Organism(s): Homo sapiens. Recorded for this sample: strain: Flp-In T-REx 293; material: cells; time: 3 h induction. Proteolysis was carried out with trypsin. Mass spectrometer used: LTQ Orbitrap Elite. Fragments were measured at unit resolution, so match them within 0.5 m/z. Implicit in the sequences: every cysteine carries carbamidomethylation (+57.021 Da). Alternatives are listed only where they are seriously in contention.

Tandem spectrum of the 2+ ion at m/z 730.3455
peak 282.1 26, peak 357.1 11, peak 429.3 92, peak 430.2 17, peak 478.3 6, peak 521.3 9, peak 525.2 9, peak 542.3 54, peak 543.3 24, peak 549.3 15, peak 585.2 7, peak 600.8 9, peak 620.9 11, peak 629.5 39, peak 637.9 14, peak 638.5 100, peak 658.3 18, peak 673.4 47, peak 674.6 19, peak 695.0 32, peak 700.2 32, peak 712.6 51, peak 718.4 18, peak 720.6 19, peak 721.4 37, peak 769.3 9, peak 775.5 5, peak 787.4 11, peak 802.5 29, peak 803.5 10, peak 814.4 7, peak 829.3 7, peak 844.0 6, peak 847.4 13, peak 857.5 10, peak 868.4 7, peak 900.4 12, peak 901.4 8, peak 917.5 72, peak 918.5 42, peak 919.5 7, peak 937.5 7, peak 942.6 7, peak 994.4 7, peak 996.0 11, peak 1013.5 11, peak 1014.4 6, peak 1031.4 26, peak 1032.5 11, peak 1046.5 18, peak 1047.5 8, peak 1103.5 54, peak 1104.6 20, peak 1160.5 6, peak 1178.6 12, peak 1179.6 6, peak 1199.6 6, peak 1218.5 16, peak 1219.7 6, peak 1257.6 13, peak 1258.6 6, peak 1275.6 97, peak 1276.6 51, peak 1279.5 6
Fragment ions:
282.1  y2
357.1  b4
429.3  y3
430.2  y3 13C
525.2  b6-H2O
542.3  y4
600.8  y10-H2O 2+
638.5  y11 2+
658.3  b7
673.4  y5
674.6  y5 13C
695.0  y12 2+
721.4  precursor-H2O 2+
769.3  b8-H2O
787.4  b8
802.5  y6
803.5  y6 13C
900.4  b9-H2O
901.4  b9-H2O 13C
917.5  y7
918.5  y7 13C
1013.5  b10-H2O
1014.4  b10-H2O 13C
1031.4  b10
1032.5  b10 13C
1046.5  y8
1047.5  y8 13C
1103.5  y9
1104.6  y9 13C
1160.5  b11-H2O
1178.6  b11
1179.6  b11 13C
1218.5  y10
1219.7  y10 13C
1257.6  y11-H2O
1275.6  y11
1276.6  y11 13C
1279.5  b12
Peptide call: AIGDGEDEMLFTR[Label:13C(6)]
Confidence in the match: firm, 99%
Not ruled out: nothing close
Elemental formula: C55[13C]6H96N16O23S; Theoretical neutral mass: 1458.6756 Da; Precursor error: +0.6 ppm; Matched intensity: 74%; Bond coverage: 12 of 12; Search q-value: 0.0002; Precursor neutral mass: 1458.676 Da; Stretches of unproven order: none